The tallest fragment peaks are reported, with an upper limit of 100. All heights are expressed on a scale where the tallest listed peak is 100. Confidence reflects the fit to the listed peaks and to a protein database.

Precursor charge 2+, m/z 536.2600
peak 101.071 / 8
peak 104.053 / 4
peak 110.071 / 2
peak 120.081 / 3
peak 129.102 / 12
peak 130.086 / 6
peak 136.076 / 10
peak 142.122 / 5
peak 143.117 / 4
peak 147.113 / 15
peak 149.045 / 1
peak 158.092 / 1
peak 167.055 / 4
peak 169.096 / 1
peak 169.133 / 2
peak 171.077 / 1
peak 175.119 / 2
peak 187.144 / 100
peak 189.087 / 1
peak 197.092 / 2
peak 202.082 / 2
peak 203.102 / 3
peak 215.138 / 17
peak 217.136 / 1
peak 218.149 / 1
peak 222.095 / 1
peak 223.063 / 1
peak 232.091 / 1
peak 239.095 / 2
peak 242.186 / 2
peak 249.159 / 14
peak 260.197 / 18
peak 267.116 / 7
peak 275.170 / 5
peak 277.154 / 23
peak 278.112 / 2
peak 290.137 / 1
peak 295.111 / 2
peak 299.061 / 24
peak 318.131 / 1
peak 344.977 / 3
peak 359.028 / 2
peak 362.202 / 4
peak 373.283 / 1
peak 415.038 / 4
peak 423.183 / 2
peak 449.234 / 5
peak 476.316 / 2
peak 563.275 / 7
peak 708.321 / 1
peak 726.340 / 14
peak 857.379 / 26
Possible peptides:
- TIMYNSSGAK, 0.99
Modifications: none
Monoisotopic mass: 1070.5066 Da
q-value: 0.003
From protein: Vacuolar protein sorting-associated protein 1 (DASC09_013730, A0AAV5QIS5)
Location: 404-413
Precursor neutral mass: 1070.505 Da
Residues the ladder does not order: T1-I2
Fragment ions: immonium M at 104.053 | y(1)-H2O at 129.102 | y(1)-NH3 at 130.086 | immonium Y at 136.076 | y(1) at 147.113 | a(2) at 187.144 | int NS at 202.082 | b(2) at 215.138 | y(2) at 218.149 | int SSG at 232.091 | int MY-CO at 267.116 | y(3) at 275.170 | int YN at 278.112 | int MY at 295.111 | y(4) at 362.202 | y(5) at 449.234 | y(6) at 563.275 | y(7) at 726.340 | y(8) at 857.379

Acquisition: The sample was prepared from Saccharomycopsis capsularis. Conditions of this sample: strain: CBS5638; material: cells; time: 3 days (vegetative growth); medium: YPD agar. Digestion protease: trypsin. The data come from Q Exactive. Peaks come from MaxQuant's processed lists, in which most multiply charged fragments are given as 1+.